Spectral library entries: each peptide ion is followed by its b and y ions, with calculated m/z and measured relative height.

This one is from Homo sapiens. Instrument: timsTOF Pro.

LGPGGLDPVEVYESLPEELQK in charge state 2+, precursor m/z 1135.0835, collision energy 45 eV
275.171 45 y2
382.208 92 b5
388.255 57 y3
495.293 36 b6
517.298 54 y4
610.320 32 b7
646.341 68 y5
743.393 100 y6
806.441 85 b9
856.477 11 y7
935.483 10 b10
943.509 25 y8
1034.552 40 b11
1072.552 74 y9
1235.615 24 y10
1326.658 47 b13
1562.795 24 y13
1659.848 28 y14

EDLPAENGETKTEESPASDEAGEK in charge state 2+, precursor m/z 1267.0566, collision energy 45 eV
333.177 60 y3
404.214 100 y4
526.251 58 b5
655.293 96 b6
903.405 87 y9
1056.448 22 b10

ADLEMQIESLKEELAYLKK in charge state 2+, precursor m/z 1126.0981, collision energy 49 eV
275.208 52 y2
300.155 62 b3
388.292 31 y3
429.198 68 b4
551.355 17 y4
560.238 85 b5
622.392 100 y5
688.297 17 b6
735.476 62 y6
801.381 57 b7
930.424 35 b8
1121.656 17 y9
1450.815 82 y12

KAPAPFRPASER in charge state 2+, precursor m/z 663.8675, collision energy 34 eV
559.283 100 y5
768.452 92 b7
959.506 83 y8
1127.596 50 y10
1152.616 46 b11

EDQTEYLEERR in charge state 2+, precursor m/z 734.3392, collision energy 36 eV
331.220 100 y2
373.135 32 b3
460.263 17 y3
474.183 30 b4
589.305 66 y4
603.226 30 b5
702.389 100 y5
865.453 77 y6
1293.559 29 b10

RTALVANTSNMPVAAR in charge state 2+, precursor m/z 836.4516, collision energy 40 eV
513.314 67 y5
827.473 29 b8
946.477 65 y9
1028.548 82 b10
1159.589 90 b11
1230.626 100 y12
1515.795 60 y15

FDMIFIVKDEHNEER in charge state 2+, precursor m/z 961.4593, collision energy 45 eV
263.103 58 b2
394.143 89 b3
433.204 59 y3
507.227 14 b4
547.247 55 y4
654.296 90 b5
684.306 68 y5
767.380 76 b6
813.349 35 y6
928.375 56 y7
1056.470 100 y8
1155.539 39 y9
1618.757 34 b13

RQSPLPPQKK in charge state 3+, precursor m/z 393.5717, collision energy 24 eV
275.208 27 y2
285.167 40 b2
372.199 100 b3
403.266 7 y3
469.252 44 b4
500.319 40 y4
582.336 30 b5
597.372 39 y5
710.456 5 y6

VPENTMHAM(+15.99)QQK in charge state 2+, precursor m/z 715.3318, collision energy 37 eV
403.230 26 y3
541.262 67 b5
621.302 31 y5
758.361 59 y6
809.361 62 b7
889.402 100 y7
990.450 28 y8

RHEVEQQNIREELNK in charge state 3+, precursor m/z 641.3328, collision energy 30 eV
212.109 53 b3^2
261.156 40 y2
326.164 64 b5^2
374.240 41 y3
390.193 36 b6^2
394.717 39 y6^2
423.210 57 b3
454.223 88 b7^2
503.282 24 y4
508.280 57 y8^2
522.278 36 b4
636.339 56 y10^2
645.837 58 b10^2
651.321 25 b5
710.358 14 b11^2
774.879 100 b12^2
779.379 21 b6
788.426 26 y6
814.916 39 y13^2
831.421 62 b13^2
888.443 38 b14^2
907.438 9 b7
1015.553 10 y8
1021.481 24 b8

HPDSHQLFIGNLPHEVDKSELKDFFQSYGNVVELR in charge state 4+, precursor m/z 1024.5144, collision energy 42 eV
235.119 71 b2
350.146 24 b3
408.193 72 b7^2
417.246 75 y3
437.178 48 b4
481.728 75 b8^2
516.314 11 y4
538.270 82 b9^2
574.237 11 b5
582.804 52 y10^2
680.344 51 b12^2
702.295 47 b6
729.425 59 y6
786.447 29 y7
787.386 41 y13^2
797.400 100 b14^2
861.921 52 b15^2
949.510 49 y8
962.448 67 b8
968.969 33 b17^2
1036.542 49 y9
1076.532 11 b19^2
1080.060 83 y18^2
1132.553 30 b10
1141.053 80 b20^2
1164.601 43 y10
1320.159 32 y22^2
1368.685 40 y23^2
1392.691 55 b24^2
1701.859 48 y14

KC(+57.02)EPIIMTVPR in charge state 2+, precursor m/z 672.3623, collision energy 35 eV
272.172 91 y2
289.133 52 b2
371.240 34 y3
418.175 77 b3
472.288 72 y4
515.228 43 b4
603.328 76 y5
628.312 39 b5
716.412 65 y6
741.396 20 b6
829.496 30 y7
872.437 24 b7
926.549 100 y8
973.485 11 b8
1055.592 36 y9
1072.553 6 b9
1215.622 40 y10

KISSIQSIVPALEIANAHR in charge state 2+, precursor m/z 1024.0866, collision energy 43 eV
312.178 54 y2
416.250 62 b4
497.258 11 y4
529.334 62 b5
568.295 100 y5
657.393 27 b6
681.379 74 y6
744.425 71 b7
810.422 40 y7
857.509 74 b8
923.506 32 y8
956.578 71 b9
1053.630 11 b10
1091.596 97 y10
1190.664 23 y11
1303.748 38 y12
1390.780 11 y13
1518.839 25 y14

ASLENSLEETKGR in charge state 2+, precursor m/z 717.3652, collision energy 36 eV
232.140 32 y2
272.160 16 b3
360.235 36 y3
401.203 29 b4
461.283 39 y4
515.246 21 b5
590.326 65 y5
602.278 25 b6
715.362 38 b7
719.368 100 y6
832.452 71 y7
844.405 26 b8
919.484 48 y8
973.447 21 b9
1033.527 54 y9
1162.570 32 y10